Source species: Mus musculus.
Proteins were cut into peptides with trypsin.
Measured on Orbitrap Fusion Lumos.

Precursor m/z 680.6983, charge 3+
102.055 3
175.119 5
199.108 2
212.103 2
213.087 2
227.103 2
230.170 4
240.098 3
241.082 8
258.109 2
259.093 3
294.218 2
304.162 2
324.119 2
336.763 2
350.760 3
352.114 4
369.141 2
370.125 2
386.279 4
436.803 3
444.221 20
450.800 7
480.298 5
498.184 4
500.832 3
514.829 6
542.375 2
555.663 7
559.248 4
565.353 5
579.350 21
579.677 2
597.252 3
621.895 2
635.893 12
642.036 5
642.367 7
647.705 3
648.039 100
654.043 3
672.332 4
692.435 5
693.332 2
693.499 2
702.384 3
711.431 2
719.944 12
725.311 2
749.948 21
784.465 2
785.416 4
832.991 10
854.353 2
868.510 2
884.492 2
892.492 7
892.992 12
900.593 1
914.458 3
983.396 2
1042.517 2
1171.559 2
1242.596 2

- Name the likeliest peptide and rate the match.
  [+229.1629]-K[+229.1629]IAEQELLDAS[+79.9663]ER
Match confidence: secure, 99%
Competing matches: nothing close

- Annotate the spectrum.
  {"imm(E)": 102.055, "y1": 175.119, "whole tag": 230.170, "int EQ-H2O": 240.098, "int EQ": 258.109, "b1^2": 294.218, "y2": 304.162, "b2^2": 350.760, "b3^2": 386.279, "y4-H3PO4": 444.221, "b4^2": 450.800, "b5^2": 514.829, "y5-H3PO4": 559.248, "b6^2": 579.350, "b7^2": 635.893, "prec-H3PO4^3": 648.039, "y6-H3PO4": 672.332, "b8^2": 692.435, "b9^2": 749.948, "y7-H3PO4": 785.416, "b12-H3PO4^2": 884.492, "b4": 900.593, "y8-H3PO4": 914.458, "y9-H3PO4": 1042.517, "y10-H3PO4": 1171.559, "y11-H3PO4": 1242.596}

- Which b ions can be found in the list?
  b1, b2, b3, b4, b5, b6, b7, b8 and b9.

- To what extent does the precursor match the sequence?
  The theoretical value, m/z 680.6975, yields a relative error of +1.2 ppm.